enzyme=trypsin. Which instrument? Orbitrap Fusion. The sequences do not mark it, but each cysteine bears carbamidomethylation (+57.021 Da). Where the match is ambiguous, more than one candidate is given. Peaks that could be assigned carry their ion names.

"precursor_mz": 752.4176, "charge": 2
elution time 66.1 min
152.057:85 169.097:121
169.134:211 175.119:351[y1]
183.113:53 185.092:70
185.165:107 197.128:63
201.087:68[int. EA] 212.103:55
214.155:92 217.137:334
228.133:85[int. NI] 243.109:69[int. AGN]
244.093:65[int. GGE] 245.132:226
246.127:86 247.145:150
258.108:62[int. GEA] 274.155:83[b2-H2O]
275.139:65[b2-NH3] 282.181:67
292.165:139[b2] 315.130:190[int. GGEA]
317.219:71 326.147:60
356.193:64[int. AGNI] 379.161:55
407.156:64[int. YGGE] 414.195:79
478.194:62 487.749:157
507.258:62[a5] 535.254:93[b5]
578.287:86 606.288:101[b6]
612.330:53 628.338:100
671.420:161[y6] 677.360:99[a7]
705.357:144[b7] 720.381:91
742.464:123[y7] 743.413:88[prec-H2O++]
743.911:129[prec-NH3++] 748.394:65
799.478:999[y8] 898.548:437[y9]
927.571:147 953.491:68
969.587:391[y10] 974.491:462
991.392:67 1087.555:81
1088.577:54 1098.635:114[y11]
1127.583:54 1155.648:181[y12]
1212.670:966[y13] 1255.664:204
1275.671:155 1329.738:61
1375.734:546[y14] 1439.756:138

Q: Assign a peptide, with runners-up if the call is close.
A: KYGGEAVGAGNILVR (0.99)
Further peaks fit a co-eluting peptide: IMLNQTNPSPALPEGERSTAK [z=3] - b2 245.132, y7 748.394, y9 974.491, y12 1255.664, y14 1439.756